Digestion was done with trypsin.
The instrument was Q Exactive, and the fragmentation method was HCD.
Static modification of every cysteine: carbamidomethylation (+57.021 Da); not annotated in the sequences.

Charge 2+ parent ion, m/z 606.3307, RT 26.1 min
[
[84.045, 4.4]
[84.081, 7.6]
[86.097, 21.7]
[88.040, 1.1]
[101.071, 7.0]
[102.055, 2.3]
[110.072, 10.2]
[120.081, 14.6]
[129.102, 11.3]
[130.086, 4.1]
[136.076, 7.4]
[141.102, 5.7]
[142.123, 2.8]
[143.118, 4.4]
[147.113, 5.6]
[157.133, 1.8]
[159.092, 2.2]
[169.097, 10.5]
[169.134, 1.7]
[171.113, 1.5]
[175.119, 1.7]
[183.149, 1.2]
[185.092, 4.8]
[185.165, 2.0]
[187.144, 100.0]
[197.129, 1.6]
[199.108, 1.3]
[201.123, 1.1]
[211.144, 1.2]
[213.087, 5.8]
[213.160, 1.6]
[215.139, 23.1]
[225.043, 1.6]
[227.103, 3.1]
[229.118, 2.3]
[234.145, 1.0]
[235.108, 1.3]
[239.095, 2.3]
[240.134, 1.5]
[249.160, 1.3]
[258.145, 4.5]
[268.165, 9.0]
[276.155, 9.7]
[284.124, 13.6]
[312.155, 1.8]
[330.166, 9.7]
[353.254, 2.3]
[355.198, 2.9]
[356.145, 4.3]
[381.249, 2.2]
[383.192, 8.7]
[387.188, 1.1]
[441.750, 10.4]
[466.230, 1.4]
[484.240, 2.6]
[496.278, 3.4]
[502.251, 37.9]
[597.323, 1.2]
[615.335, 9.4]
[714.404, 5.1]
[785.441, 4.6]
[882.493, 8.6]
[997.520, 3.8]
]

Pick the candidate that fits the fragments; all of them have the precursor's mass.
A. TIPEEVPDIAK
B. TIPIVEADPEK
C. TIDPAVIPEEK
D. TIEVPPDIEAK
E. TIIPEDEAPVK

C, sequence TIDPAVIPEEK. Matches (b and y ions) = 3 for A, 4 for B, 12 for C, 3 for D and 3 for E.

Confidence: confident, 99%
Fragment annotation:
m/z 187.144: a2
m/z 502.251: y4
m/z 215.139: b2
m/z 86.097: L/I immonium
m/z 284.124: internal DPA
m/z 129.102: y1-H2O
m/z 169.097: internal PA
m/z 441.750: y8++
m/z 330.166: b3
m/z 276.155: y2
m/z 615.335: y5
m/z 268.165: internal PAV
m/z 383.192: internal DPAV
m/z 882.493: y8
m/z 84.081: K-NH3 immonium
m/z 213.087: internal DP
m/z 141.102: internal PA-CO
m/z 147.113: y1
m/z 714.404: y6
m/z 185.092: internal DP-CO
m/z 785.441: y7
m/z 258.145: y2-H2O
m/z 84.045: E-H2O immonium
m/z 143.118: internal AV-CO
m/z 356.145: internal PEE
m/z 130.086: y1-NH3
m/z 997.520: y9
m/z 227.103: internal PE
m/z 484.240: y4-H2O
m/z 102.055: E immonium
m/z 229.118: internal ID
m/z 381.249: internal PAVI
m/z 185.165: internal VI-CO
m/z 312.155: b3-H2O
m/z 213.160: internal VI
m/z 197.129: b2-H2O
m/z 171.113: internal AV
m/z 199.108: internal PE-CO
m/z 597.323: b6
m/z 183.149: internal IP-CO
m/z 211.144: internal IP
m/z 387.188: y3-H2O
m/z 201.123: internal ID-CO
m/z 88.040: D immonium